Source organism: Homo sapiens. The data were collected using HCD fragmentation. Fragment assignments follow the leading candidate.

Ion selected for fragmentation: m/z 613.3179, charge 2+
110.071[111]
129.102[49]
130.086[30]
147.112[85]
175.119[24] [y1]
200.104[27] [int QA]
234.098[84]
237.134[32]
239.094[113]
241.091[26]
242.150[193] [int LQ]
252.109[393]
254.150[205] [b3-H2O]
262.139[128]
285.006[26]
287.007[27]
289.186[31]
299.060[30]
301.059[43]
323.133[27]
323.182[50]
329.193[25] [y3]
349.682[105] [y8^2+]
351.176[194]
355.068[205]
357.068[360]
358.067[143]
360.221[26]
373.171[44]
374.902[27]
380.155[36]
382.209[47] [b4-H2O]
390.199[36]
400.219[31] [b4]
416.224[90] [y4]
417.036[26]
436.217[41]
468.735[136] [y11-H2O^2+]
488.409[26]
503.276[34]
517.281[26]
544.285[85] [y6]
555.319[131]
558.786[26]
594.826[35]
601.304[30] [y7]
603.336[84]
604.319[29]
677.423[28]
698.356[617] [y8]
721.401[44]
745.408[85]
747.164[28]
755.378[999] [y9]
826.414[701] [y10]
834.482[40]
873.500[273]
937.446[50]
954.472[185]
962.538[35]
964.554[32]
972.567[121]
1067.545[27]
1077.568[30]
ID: GTLQAGPGGASGPR (confidence 99%)
Mods: none
Molecular formula: C50H84N18O18
Monoisotopic mass: 1224.6211 Da
Precursor error: +0.1 ppm
Share of listed intensity explained: 47%
Bonds covered: 8 of 13
Protein: DNA polymerase subunit gamma-1 (POLG, P54098)
Organism: Homo sapiens